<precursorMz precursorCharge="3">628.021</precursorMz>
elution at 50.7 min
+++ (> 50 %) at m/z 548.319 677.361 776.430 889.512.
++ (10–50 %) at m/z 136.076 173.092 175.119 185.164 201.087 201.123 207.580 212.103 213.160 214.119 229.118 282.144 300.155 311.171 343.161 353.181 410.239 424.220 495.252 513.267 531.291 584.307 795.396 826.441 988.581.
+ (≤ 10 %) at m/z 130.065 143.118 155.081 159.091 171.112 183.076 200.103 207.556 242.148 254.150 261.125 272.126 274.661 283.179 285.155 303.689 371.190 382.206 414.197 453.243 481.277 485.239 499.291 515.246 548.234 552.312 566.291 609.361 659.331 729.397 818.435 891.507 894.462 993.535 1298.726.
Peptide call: EAVAAAAPNVVLVEPYLR [99%]
Modifications: none | Intensity explained: 81% | Cleavages seen: 12 of 17 | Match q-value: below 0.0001 | From protein: Transketolase (RAM_03330, A0A9R0NR95) | Residues: 228-245 | Measured neutral mass: 1881.041 Da | Order not shown by the fragments: E1-A2, P8-N9, P15-L17
Ions assigned:
immonium Y: 136.08
internal-AV-CO: 143.12
internal-AV: 171.11
a2+: 173.09
y1+: 175.12
b2-H2O+: 183.08
internal-VL-CO: 185.16
b2+: 201.09
internal-VE-CO: 201.12
internal-PN: 212.10
internal-VL: 213.16
internal-NV: 214.12
internal-VE: 229.12
internal-AVA: 242.15
internal-PY: 261.13
y4++: 274.66
b3-H2O+: 282.14
internal-AAAA: 285.16
b3+: 300.16
internal-PNV: 311.17
b4-H2O+: 353.18
b4+: 371.19
internal-APNV: 382.21
internal-PNVV: 410.24
b5-H2O+: 424.22
b6-H2O+: 495.25
b6+: 513.27
y4-NH3+: 531.29
y4+: 548.32
b7-H2O+: 566.29
b7+: 584.31
y5+: 677.36
y6+: 776.43
b9+: 795.40
y7+: 889.51
b10+: 894.46
y8+: 988.58
b11+: 993.54

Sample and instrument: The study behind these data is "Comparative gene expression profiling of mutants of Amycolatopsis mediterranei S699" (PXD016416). The sample under study is from Amycolatopsis mediterranei S699. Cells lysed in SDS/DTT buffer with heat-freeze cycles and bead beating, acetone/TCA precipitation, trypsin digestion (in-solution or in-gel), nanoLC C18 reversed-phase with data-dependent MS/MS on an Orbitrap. Conditions of this sample: material: cells. The peptides result from digestion with trypsin. Spectra were acquired on Q Exactive.